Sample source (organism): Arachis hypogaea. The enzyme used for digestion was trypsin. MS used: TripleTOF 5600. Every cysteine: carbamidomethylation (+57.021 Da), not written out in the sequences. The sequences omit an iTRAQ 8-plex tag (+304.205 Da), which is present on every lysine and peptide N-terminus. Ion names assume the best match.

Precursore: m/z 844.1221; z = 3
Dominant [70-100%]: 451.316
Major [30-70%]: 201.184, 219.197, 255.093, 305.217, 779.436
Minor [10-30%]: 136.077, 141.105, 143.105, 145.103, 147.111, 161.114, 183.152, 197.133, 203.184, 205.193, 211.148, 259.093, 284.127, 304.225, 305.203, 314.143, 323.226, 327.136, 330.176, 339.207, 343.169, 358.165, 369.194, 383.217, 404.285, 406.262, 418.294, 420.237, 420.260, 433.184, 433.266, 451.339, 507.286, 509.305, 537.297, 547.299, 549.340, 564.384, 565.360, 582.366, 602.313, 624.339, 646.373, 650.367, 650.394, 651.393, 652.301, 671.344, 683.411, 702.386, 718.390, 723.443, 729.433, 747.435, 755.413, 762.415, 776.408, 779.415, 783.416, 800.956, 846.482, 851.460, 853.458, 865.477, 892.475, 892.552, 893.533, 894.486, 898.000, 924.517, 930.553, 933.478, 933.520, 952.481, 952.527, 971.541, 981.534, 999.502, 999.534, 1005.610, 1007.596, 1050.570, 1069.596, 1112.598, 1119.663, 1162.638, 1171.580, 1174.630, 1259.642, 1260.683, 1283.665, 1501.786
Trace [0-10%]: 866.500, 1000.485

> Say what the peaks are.
y1 +K = 451.316, y2 +M = 582.366, y3 +T = 683.411, y4 +Y = 846.482, y5 +S = 933.520, y7 +LQ = 1174.630, b1 +N[Deamidated] = 420.237, b4 +SYL = 783.416, b6 +SE = 999.502, b7 +L = 1112.598, b8 +F = 1259.642, y12-H2O++ = 865.477, imm Y = 136.077, intact tag = 305.217

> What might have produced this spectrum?
N[Deamidated]SYLSELFPLQSYTMK, very strong, 99%

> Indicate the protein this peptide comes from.
Uncharacterized protein (Ahy_B06g085832, A0A444YVR5), residues 229 to 244.